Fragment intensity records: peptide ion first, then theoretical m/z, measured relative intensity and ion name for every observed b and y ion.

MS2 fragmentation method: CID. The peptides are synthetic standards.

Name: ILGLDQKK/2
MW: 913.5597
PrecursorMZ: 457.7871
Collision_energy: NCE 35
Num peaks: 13
147.113 1 y1+
227.175 17 b2+
284.197 4 b3+
344.703 15 y6++
397.281 1 b4+
401.245 29 y7++
403.266 7 y3+
512.308 5 b5+
518.293 10 y4+
631.377 3 y5+
688.399 100 y6+
768.461 4 b7+
801.483 8 y7+

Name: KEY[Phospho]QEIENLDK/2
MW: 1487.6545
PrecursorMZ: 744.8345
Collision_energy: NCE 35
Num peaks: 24
258.145 3 b2+
262.140 24 y2+
309.658 1 y5++
375.224 20 y3+
489.267 71 y4+
500.705 3 b7++
501.174 16 b3+
557.726 1 b8++
614.268 9 b9++
618.309 81 y5+
629.233 11 b4+
671.782 4 b10++
680.787 6 y10++
731.393 46 y6+
758.276 24 b5+
860.436 34 y7+
871.360 82 b6+
988.495 15 y8+
1000.402 67 b7+
1114.445 31 b8+
1227.529 53 b9+
1231.524 44 y9+
1342.556 100 b10+
1360.567 49 y10+

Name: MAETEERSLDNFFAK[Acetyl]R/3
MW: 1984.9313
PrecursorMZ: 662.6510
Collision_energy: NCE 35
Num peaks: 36
203.085 5 b2+
282.169 4 y4++
332.127 8 b3+
345.224 5 y2+
355.703 3 y5++
412.724 4 y6++
416.262 32 y3+
433.175 3 b4+
467.700 4 b8++
470.238 4 y7++
524.242 4 b9++
526.780 3 y8++
562.218 5 b5+
563.330 76 y4+
570.296 4 y9++
581.756 9 b10++
638.777 19 b11++
648.346 8 y10++
691.260 2 b6+
710.398 14 y5+
712.312 71 b12++
777.389 19 y12++
785.846 14 b13++
821.364 4 b14++
824.441 12 y6+
827.913 54 y13++
847.361 2 b7+
892.434 100 y14++
906.417 7 b15++
927.953 53 y15++
934.393 4 b8+
939.468 16 y7+
1047.478 4 b9+
1162.505 4 b10+
1276.547 2 b11+
1423.616 2 b12+

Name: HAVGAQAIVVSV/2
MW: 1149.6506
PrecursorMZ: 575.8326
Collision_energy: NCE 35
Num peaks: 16
205.118 12 y2+
304.187 10 y3+
374.709 6 b8++
403.255 15 y4+
424.243 44 b9++
436.230 1 b5+
473.777 97 b10++
516.339 9 y5+
517.293 100 b11++
564.289 2 b6+
635.326 3 b7+
715.435 1 y7+
748.410 29 b8+
847.478 36 b9+
946.547 31 b10+
1033.579 1 b11+

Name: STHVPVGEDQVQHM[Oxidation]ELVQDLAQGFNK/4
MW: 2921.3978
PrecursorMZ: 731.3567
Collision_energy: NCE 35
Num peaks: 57
261.156 9 y2+
326.146 3 b3+
389.216 3 y7++
408.224 9 y3+
425.214 5 b4+
446.730 2 y8++
465.246 38 y4+
472.229 2 b13+++
510.759 14 y9++
525.746 3 b10++
549.272 1 y14+++
560.293 15 y10++
564.255 12 b15+++
575.280 7 b11++
591.958 1 y15+++
593.304 45 y5+
601.949 31 b16+++
616.835 1 y11++
621.336 2 b6+
634.972 33 b17+++
639.310 3 b12++
664.341 60 y6+
667.667 11 y17+++
678.357 17 b7+
681.357 1 y12++
706.009 2 y18+++
707.839 2 b13++
716.000 37 b19+++
749.023 3 y19+++
753.695 34 b20+++
754.874 9 y13++
768.030 2 y20+++
777.425 67 y7+
781.357 3 b14++
801.053 2 y21+++
807.400 2 b8+
820.060 36 b22+++
823.404 2 y14++
833.404 10 y22+++
839.068 37 b23+++
845.878 54 b15++
888.090 40 b24+++
892.452 30 y8+
902.420 93 b16++
912.113 2 y24+++
922.427 1 b9+
926.105 43 b25+++
936.967 3 y16++
945.796 3 y25+++
951.954 100 b17++
1015.984 18 b18++
1020.511 24 y9+
1073.497 59 b19++
1119.579 9 y10+
1130.039 7 b20++
1165.558 5 b21++
1229.587 2 b22++

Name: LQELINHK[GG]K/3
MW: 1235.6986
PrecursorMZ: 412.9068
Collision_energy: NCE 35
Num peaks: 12
242.150 12 b2+
320.680 2 y4++
371.193 2 b3+
377.222 3 y5++
389.251 2 y2+
433.764 6 y6++
484.277 1 b4+
498.285 100 y7++
526.310 2 y3+
545.804 3 b8++
562.315 20 y8++
640.353 2 y4+

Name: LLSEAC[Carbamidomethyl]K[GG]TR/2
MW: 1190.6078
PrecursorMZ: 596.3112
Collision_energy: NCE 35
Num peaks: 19
175.119 2 y1+
227.175 11 b2+
276.167 12 y2+
314.207 6 b3+
375.190 9 y5++
439.711 1 y6++
443.250 4 b4+
483.227 100 y7++
509.255 3 b8++
514.287 13 b5+
518.305 17 y3+
539.769 21 y8++
674.318 5 b6+
678.335 39 y4+
749.372 34 y5+
878.415 14 y6+
916.456 10 b7+
965.447 63 y7+
1017.503 6 b8+

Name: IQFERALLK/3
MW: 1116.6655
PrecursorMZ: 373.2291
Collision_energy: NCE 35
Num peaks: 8
130.602 3 y2++
147.113 1 y1+
242.150 18 b2+
300.713 2 y5++
365.235 5 y6++
429.745 3 b7++
438.769 100 y7++
502.798 45 y8++

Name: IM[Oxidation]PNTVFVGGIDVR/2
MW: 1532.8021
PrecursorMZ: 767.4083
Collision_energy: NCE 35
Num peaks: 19
261.127 10 b2+
274.187 4 y2+
389.214 2 y3+
559.320 5 y5+
616.341 17 y6+
637.349 80 y12++
672.339 9 b6+
710.866 3 y13++
715.410 6 y7+
819.407 4 b7+
862.478 22 y8+
918.475 10 b8+
961.547 5 y9+
975.497 2 b9+
1062.594 3 y10+
1145.602 3 b11+
1260.629 5 b12+
1273.690 100 y12+
1359.698 2 b13+

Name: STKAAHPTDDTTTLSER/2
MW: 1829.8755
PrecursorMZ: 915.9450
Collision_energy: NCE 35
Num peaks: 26
388.219 2 b4+
391.194 2 y3+
459.256 4 b5+
569.765 2 y10++
596.315 35 b6+
605.325 1 y5+
686.821 2 y12++
693.368 1 b7+
706.373 2 y6+
722.339 2 y13++
757.858 7 y14++
794.416 1 b8+
807.421 16 y7+
821.905 8 y15++
872.429 5 y16++
909.442 2 b9+
922.448 7 y8+
1024.469 8 b10+
1037.475 3 y9+
1138.522 5 y10+
1235.575 100 y11+
1372.634 18 y12+
1440.697 3 b14+
1443.671 7 y13+
1514.708 2 y14+
1656.771 2 b16+

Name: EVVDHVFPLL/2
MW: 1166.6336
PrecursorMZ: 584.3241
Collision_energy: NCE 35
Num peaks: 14
229.118 2 b2+
245.186 4 y2+
342.239 94 y3+
462.235 19 b8++
470.269 2 y8++
489.307 10 y4+
518.777 38 b9++
519.803 3 y9++
679.341 5 b6+
826.409 100 b7+
840.461 1 y7+
923.462 1 b8+
939.530 4 y8+
1036.546 7 b9+